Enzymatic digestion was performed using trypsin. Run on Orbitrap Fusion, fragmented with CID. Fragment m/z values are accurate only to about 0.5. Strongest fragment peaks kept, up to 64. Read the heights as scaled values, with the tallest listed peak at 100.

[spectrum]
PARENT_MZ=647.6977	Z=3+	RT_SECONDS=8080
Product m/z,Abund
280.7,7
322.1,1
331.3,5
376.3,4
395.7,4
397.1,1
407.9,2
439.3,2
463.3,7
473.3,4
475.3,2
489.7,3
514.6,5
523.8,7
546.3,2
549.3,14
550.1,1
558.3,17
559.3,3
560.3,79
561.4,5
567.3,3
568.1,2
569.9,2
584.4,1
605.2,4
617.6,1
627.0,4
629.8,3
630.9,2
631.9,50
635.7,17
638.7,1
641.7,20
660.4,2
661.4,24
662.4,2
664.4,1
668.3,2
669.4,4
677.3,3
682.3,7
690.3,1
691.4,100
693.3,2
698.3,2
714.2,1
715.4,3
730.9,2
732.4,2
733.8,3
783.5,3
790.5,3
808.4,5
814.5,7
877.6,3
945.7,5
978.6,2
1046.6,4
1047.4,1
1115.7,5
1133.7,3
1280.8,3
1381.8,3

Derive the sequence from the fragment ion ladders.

The precursor is at m/z 647.6977, its charge is 3+, and its neutral mass is 1940.071 Da.

y-ion series, C-terminus onward, starting at 19.018 (water plus a proton):
y1 376.3: +357.3 = K(+229.16)
y2 463.3: +87.0 = S
y3 560.3: +97.0 = P
y4 661.4: +101.1 = T
y5 808.4: +147.0 = F
From the end of the y ladder to the whole peptide (MH+): 1132.7 = a gap that this step does not resolve

Reading from the N-terminal end, the b series starts at a proton (1.007):
b(n) 715.4: +714.4 = tentatively K(+229.16) + Q, after taking off the terminal +229.16, order unknown
b(n) 814.5: +99.1 = V
b(n) 945.7: +131.2 = M
b(n) 1046.6: +100.9 = T
b(n) 1133.7: +87.1 = S
b(n) 1381.8: +248.1 = tentatively F + T, or M(+15.99) + T, order unknown
From the last b ion to the whole peptide (MH+, less water): 541.3 = a gap that this step does not resolve

What the steps support is {714.4}VMTSFTPSK[TMT6plex]; they leave the rest open.

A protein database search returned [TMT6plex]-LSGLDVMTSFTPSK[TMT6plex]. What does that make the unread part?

- [TMT6plex]-LSGLD: calculated 714.411, observed 714.4
Calculated mass 1940.069 Da; observed 1940.071 Da.

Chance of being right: 0.99
Annotation: [(280.7, "y3^2+"), (331.3, "y4^2+"), (376.3, "y1"), (463.3, "y2"), (473.3, "b7^2+"), (523.8, "b8^2+"), (558.3, "b9-18^2+"), (560.3, "y3"), (561.4, "y3 13C"), (567.3, "b9^2+"), (631.9, "b10-18^2+"), (641.7, "p-18^3+"), (661.4, "y4"), (691.4, "b11^2+"), (715.4, "b5"), (783.5, "b13^2+"), (790.5, "y5-18"), (808.4, "y5"), (814.5, "b6"), (877.6, "y6-18"), (945.7, "b7"), (1046.6, "b8"), (1133.7, "b9"), (1381.8, "b11")]